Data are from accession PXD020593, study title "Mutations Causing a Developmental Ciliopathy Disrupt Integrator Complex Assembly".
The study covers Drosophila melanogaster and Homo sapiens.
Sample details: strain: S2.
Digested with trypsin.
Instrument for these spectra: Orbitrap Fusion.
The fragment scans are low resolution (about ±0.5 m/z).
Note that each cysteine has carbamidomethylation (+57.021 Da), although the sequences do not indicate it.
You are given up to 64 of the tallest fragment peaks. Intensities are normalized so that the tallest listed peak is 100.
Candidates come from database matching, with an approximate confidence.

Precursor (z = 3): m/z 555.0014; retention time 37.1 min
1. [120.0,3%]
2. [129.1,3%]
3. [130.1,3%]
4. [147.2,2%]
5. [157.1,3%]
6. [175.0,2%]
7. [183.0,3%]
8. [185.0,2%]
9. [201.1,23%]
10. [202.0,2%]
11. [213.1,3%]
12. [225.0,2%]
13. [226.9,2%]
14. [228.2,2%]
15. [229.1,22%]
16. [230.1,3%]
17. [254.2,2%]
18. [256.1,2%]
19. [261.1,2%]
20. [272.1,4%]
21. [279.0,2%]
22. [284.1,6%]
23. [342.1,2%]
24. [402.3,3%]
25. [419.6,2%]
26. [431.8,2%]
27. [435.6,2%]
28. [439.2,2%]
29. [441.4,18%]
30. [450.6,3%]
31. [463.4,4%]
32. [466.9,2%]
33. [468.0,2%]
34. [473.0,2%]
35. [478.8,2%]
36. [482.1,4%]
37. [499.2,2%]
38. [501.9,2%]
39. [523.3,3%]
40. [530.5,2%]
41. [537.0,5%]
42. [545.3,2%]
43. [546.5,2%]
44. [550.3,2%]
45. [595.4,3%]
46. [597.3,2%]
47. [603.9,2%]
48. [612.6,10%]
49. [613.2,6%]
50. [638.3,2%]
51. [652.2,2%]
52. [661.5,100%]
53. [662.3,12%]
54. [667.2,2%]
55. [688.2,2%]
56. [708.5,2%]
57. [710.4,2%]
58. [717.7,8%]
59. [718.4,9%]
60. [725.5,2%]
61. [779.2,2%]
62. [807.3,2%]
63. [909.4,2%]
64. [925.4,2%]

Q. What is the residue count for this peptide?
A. Its length is 15 residues.

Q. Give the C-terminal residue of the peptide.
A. Arginine [R].

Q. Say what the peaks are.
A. 175.0 (y1); 272.1 (y2); 725.5 (y6); 463.4 (y8^2); 661.5 (y12^2); 441.4 (y12^3); 718.4 (y13^2); 229.1 (b2); 342.1 (b3); 157.1 (y1-18); 595.4 (y5-17); 708.5 (y6-17); 201.1 (a2); 612.6 (y5 or y11^2)

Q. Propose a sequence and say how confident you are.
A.
  DLLPDALSLLLARPR (0.99)

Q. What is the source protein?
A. Fanconi anemia group I protein homolog (Fanci, A1Z7L1, Drosophila melanogaster), residues 123 to 137; the same sequence is also encoded elsewhere (other genes: 1).

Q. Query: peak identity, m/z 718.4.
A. It is y13^2 at m/z 718.4: the last 13 residues (LPDALSLLLARPR), charge 2+.

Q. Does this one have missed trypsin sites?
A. No missed sites.